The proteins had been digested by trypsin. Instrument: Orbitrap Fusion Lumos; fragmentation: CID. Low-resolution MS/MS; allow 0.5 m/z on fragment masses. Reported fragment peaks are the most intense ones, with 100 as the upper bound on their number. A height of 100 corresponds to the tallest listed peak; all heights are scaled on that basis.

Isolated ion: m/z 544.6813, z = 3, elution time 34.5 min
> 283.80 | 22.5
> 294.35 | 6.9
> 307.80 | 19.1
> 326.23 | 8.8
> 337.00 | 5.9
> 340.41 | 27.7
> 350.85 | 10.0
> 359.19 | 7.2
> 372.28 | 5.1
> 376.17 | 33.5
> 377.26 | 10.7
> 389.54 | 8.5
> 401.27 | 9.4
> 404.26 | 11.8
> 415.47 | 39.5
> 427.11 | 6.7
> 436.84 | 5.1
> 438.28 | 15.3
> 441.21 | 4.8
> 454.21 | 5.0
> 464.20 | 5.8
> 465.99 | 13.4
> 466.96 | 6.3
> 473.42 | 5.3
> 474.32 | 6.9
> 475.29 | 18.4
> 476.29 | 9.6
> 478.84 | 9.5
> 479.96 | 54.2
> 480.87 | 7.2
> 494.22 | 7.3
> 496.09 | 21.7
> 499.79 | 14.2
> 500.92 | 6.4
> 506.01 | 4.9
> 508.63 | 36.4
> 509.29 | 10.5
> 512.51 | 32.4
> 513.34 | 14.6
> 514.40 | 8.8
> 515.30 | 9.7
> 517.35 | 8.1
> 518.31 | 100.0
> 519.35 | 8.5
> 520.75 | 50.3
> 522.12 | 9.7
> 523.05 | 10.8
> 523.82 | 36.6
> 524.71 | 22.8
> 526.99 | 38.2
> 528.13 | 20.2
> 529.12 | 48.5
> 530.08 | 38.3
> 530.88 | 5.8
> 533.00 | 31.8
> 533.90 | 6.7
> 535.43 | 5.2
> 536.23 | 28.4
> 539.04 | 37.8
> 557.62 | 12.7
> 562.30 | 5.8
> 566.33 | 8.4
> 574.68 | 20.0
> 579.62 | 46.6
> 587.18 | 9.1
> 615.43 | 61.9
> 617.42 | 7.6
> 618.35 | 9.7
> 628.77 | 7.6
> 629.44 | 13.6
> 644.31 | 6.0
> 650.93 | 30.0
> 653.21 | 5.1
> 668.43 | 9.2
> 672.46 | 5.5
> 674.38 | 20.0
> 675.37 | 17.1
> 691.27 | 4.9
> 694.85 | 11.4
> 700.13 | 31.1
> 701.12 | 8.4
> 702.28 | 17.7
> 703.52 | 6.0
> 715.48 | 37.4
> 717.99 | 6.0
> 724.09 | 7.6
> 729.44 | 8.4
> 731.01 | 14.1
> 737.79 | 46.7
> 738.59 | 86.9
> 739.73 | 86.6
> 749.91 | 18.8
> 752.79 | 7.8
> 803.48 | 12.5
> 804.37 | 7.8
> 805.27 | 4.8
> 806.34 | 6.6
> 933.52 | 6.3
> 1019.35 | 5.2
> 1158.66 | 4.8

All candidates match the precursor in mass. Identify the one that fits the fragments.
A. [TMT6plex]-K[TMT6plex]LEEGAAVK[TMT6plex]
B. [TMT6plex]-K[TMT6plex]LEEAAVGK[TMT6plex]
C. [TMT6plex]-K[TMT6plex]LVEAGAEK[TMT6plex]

A fits best. b and y ion matches: 16 for A, 13 for B and 9 for C.

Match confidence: 99%
Marked peaks:
376.17: y1 +K[TMT6plex]
475.29: y2 +V
617.42: y4 +AA
674.38: y5 +G
803.48: y6 +E
294.35: b1++ +[TMT6plex]-K[TMT6plex]
350.85: b2++ +L
415.47: b3++ +E
479.96: b4++ +E
508.63: b5++ +G
579.62: b7++ +AA
672.46: a2
539.04: precursor-H2O+++
377.26: y1 M+1
804.37: y6 M+1